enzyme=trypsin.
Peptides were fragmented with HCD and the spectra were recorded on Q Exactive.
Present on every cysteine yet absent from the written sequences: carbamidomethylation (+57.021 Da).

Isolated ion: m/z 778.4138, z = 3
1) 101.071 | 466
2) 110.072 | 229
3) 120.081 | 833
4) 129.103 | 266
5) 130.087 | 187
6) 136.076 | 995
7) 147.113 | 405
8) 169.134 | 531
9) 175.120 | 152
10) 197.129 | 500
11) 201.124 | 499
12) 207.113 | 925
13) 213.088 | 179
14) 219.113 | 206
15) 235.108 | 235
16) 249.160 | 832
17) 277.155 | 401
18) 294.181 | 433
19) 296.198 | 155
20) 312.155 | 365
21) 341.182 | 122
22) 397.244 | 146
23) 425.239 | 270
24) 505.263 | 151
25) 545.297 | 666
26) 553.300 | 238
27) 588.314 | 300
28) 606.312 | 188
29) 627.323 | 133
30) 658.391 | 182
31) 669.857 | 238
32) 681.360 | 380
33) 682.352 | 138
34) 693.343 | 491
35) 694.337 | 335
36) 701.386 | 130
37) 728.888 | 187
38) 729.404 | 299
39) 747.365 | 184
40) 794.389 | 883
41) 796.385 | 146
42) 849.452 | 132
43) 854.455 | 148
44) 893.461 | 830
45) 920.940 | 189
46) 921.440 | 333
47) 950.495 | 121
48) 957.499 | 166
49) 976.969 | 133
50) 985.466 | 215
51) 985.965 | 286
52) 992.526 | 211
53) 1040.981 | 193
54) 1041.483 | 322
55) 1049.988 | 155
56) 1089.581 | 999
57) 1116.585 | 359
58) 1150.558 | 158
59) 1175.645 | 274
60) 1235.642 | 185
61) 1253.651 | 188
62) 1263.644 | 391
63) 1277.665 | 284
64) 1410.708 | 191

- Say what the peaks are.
  147.113 [y1 +K], 505.263 [y4 +TQE], 606.312 [y5 +T], 693.343 [y6 +S], 794.389 [y7 +T], 893.461 [y8 +V], 992.526 [y9 +V], 1089.581 [y10 +P], 545.297 [y10^2], 1277.665 [y12 +ST], 277.155 [b2 +LY], 701.386 [b6], 957.499 [b8 +QQ], 129.103 [y1-18], 130.087 [y1-17], 249.160 [a2], 296.198 [int. PVV], 312.155 [int. PDV], 397.244 [int. TPVV], 425.239 [int. PDVI], 553.300 [int. PDVIQ], 681.360 [int. PDVIQQ], 101.071 [immonium Q], 136.076 [immonium Y]

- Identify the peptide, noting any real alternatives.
    LYPDVIQQVSTPVVTSTTQEK	0.99

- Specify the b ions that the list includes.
  b2, b6 and b8.

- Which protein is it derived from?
  Dual E2 ubiquitin-conjugating enzyme/E3 ubiquitin-protein ligase BIRC6 (BIRC6, A0A8V0XP61, Gallus gallus), residues 3860 to 3880.